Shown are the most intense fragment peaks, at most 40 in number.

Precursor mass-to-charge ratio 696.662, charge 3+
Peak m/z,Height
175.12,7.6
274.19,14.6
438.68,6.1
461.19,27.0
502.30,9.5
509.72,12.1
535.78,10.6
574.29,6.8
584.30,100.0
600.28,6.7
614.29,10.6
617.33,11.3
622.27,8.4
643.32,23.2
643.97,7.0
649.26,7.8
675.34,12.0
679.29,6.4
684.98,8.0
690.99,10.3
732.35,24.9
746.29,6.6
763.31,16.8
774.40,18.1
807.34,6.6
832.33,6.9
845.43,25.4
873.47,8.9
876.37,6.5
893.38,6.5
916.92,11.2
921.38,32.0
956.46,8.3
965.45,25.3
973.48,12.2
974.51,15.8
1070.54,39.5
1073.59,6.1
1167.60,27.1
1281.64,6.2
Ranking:
1) (+57.02)-TPGNDHQNPPQIDDVEVR | 80%
2) another sequence or form | 20%
Observed mass: 2086.964 Da
Fragment ions:
584.30  y10++
1070.54  y9
921.38  b8
1167.60  y10
461.19  b8++
845.43  y7
965.45  y17++
732.35  y6
274.19  y2
973.48  y8
509.72  b9++
617.33  y5
916.92  y16++
535.78  y9++
690.99  precursor-NH3+++
502.30  y4
622.27  b11++
956.46  y8-NH3
175.12  y1
643.97  y17+++
807.34  b7
893.38  a8
1281.64  y11

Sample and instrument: The sample is from Arabidopsis thaliana. The peptides result from digestion with trypsin.